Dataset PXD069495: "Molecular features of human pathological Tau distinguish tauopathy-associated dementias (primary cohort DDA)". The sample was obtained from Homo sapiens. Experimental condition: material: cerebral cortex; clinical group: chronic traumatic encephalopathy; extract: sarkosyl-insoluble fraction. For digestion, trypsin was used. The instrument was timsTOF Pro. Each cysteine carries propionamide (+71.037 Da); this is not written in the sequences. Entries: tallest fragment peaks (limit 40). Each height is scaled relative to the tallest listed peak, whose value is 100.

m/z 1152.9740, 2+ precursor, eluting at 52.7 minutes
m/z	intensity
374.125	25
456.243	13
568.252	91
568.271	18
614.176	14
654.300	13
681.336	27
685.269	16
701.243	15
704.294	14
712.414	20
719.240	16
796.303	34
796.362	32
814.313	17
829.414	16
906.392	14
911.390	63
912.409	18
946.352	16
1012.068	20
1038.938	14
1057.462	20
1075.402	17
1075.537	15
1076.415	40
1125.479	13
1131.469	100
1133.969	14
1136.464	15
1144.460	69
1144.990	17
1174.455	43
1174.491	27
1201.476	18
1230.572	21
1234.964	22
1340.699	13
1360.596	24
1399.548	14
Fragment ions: none made
Assignment: not identified
Measured neutral mass: 2303.933 Da